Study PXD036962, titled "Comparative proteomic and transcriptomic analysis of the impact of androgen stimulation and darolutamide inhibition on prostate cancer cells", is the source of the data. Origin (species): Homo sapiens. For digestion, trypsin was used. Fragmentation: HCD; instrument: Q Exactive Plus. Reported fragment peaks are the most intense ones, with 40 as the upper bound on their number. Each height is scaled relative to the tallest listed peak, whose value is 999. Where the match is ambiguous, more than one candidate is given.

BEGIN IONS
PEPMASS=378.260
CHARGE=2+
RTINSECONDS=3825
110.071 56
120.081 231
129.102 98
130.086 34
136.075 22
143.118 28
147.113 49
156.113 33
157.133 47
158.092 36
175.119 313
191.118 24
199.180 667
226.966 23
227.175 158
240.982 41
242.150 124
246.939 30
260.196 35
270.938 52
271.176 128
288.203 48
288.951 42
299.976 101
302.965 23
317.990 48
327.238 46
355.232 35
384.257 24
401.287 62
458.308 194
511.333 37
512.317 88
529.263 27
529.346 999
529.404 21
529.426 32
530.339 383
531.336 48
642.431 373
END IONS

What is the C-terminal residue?
Arginine, written R.

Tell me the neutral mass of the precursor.
754.505 Da, from (m/z − 1.00728) × 2.

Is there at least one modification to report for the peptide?
No modification to report.

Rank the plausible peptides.
IIAGLIR
Estimated probability: 90%
Other candidates: ILAGLLR (confidence 10%)
The I/L forms fit the peaks equally well.

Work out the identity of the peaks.
529.346 y5
199.180 a2
642.431 y6
175.119 y1
458.308 y4
227.175 b2
271.176 y2-17
242.150 internal-IAG
512.317 y5-17
401.287 y3
288.203 y2
327.238 a4
158.092 y1-17
355.232 b4
384.257 y3-17